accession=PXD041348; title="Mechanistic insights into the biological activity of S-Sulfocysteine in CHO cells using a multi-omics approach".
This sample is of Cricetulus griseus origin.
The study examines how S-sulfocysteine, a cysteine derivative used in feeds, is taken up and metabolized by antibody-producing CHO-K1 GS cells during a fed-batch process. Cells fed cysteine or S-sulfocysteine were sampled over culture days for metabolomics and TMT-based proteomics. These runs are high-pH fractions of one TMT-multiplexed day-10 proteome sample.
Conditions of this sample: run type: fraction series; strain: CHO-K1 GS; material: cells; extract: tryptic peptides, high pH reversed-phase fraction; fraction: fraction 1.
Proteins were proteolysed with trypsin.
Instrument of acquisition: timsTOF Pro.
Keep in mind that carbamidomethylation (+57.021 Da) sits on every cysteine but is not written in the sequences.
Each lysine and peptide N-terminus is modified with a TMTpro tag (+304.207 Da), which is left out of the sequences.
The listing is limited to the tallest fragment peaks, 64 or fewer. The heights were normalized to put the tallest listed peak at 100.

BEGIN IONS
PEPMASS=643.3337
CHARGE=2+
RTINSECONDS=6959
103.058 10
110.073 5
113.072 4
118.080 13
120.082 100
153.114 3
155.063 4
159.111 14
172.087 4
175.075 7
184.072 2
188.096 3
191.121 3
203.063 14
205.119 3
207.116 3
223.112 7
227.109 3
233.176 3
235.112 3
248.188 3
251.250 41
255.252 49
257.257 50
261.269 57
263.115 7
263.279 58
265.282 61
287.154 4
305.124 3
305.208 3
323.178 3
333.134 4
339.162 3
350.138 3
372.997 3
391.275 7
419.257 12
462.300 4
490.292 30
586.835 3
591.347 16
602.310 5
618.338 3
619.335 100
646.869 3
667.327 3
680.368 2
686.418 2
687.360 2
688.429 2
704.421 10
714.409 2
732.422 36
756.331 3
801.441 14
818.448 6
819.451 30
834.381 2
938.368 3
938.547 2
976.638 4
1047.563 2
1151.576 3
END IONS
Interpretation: NAEISFDSV
Certainty: 0.98
Modified residues: only the fixed ones; Molecular formula: C50[13C]7H89N11[15N]2O20; Theoretical neutral mass: 1284.6522 Da; Mass error: +0.5 ppm; Matched intensity: 42%; Bond coverage: 6 of 8; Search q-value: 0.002; Species: Cricetulus griseus; Measured neutral mass: 1284.653 Da; Residues the ladder does not order: F6-D7, S8-V9
Marked peaks:
120.082 → immonium F
205.119 → y2
419.257 → b1
462.300 → a2
490.292 → b2
591.347 → a3
602.310 → b3-NH3
619.335 → b3
667.327 → y6
704.421 → a4
714.409 → b4-H2O
732.422 → b4
801.441 → b5-H2O
819.451 → b5